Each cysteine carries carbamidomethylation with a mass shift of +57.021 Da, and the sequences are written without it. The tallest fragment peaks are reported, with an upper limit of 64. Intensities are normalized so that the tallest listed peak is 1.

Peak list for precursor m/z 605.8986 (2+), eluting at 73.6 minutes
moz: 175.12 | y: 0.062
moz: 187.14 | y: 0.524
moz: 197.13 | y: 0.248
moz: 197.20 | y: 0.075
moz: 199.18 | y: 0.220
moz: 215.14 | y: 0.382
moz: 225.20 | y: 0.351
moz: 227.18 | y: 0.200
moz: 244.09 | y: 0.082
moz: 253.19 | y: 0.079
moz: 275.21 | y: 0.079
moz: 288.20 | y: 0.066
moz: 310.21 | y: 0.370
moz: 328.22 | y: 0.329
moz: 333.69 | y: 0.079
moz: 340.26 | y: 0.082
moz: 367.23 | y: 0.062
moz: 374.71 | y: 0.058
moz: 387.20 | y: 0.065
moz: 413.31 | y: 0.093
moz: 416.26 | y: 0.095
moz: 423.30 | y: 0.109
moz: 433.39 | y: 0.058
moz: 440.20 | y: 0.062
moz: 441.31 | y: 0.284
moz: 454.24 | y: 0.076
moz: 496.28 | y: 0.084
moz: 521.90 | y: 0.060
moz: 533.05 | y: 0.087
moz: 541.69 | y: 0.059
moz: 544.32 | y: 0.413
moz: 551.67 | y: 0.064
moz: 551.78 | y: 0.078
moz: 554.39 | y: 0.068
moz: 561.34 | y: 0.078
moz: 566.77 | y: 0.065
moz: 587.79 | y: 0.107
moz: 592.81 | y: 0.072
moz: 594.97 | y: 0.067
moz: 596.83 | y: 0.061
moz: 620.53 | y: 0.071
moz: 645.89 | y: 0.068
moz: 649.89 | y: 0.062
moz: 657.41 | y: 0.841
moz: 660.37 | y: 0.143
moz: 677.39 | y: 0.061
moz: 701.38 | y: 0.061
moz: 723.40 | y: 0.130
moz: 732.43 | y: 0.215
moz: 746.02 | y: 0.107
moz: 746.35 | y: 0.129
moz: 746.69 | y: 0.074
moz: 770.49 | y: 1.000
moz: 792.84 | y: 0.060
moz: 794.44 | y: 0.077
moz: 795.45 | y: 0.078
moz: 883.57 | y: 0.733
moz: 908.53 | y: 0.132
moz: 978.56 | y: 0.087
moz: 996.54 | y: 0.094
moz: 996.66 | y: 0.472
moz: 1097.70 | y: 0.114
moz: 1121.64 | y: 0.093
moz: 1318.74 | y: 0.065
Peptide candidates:
1. ITLLILQQIR | 99%
Mods: none
Molecular formula: C56H103N15O14
Matched intensity: 64%
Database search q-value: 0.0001
Identified fragments:
mz,ion
175.12,y1+
288.20,y2+
416.26,y3+
544.32,y4+
657.41,y5+
770.49,y6+
883.57,y7+
996.66,y8+
1097.70,y9+
215.14,b2+
328.22,b3+
441.31,b4+
554.39,b5+
197.13,b2-H2O+
310.21,b3-H2O+
423.30,b4-H2O+
187.14,a2+
413.31,a4+
199.18,internal LL-CO
227.18,internal LL
340.26,internal LLI

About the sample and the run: Sample from Toxoplasma gondii ME49. Proximity-labelling proteomics in Toxoplasma gondii to map protein neighbourhoods of the inner conoid. CF5-TurboID samples were compared with cytosolic TurboID controls, and N- and C-terminal ICAT TurboID fusions were compared with matching controls, with two to three biological replicates each. The sample: extract: streptavidin enrichment of biotinylated proteins, in-gel tryptic digest. Proteolysis: trypsin.